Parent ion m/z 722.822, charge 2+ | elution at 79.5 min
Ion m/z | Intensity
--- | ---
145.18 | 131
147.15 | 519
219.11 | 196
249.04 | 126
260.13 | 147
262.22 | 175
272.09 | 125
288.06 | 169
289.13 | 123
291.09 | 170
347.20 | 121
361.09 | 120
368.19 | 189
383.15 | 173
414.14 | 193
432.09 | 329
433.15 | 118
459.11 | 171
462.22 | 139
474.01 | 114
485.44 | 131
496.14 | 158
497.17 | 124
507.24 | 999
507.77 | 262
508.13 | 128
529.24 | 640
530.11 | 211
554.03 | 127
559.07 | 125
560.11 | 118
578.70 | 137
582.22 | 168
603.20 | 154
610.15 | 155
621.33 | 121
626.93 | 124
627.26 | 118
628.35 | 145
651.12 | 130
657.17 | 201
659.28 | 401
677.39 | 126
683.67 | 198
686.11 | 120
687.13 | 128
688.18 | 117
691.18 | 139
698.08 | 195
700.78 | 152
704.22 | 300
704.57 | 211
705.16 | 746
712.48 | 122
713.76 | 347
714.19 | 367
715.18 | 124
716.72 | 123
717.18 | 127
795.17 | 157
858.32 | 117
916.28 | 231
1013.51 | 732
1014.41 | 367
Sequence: GSDGDPGAC[Carbamidomethyl]VPGDLK
Confidence in the match: very strong
Formula: C58H93N17O24S
Calculated mass: 1443.6300 Da
Measured neutral mass: 1443.629 Da
Peak labels:
145.18 → b2+
147.15 → y1+
260.13 → y2+ or b3+
414.14 → b5-H2O+ or y4-H2O+
432.09 → b5+ or y4+
507.24 → y10++
529.24 → y5+ or b6+
628.35 → y6+
657.17 → b8+
714.19 → precursor-H2O++
916.28 → b10+ or y9+
1013.51 → y10+
1014.41 → y10+ isotope

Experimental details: Organism of origin: Mus musculus. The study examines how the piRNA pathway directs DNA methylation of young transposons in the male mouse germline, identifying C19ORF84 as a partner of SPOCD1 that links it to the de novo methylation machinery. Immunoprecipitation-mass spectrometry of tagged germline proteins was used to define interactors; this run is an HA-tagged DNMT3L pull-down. The protease used was trypsin. Acquisition: HCD on Orbitrap Fusion Lumos. The fragment scans are low resolution (about ±0.5 m/z).